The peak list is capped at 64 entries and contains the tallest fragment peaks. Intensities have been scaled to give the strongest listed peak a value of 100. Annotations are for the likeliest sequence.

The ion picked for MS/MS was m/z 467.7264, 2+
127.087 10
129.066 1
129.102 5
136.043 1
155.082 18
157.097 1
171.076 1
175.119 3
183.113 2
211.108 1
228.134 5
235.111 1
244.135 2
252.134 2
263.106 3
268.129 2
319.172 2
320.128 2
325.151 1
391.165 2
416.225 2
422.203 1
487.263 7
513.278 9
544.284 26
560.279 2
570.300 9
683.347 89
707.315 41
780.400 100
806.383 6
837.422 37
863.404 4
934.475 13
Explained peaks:
- b2, 129.066
- y1, 175.119
- b3, 228.134
- y5++, 244.135
- y3, 319.172
- internal GVM(diox), 320.128
- b4, 391.165
- y5, 487.263
- y6, 544.284
- y7, 707.315
- y8, 806.383
- y9, 863.404
Top candidate: AGVM(diox)GPAGSR
Chance of being right: 90%
Error: +4.7 ppm
Backbone bonds with an ion: 7 of 9
Source protein: Collagen type I alpha 2 chain (COL1A2, A0A8C6E6G6)
Observed mass: 933.438 Da
Order taken from the database: P6-A7, G8-S9

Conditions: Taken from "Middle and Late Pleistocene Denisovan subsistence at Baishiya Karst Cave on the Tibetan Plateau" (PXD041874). Sample details: material: bone; setting: modern reference specimen. Peptides were generated by digestion with trypsin. Instrument used: Orbitrap Exploris 480.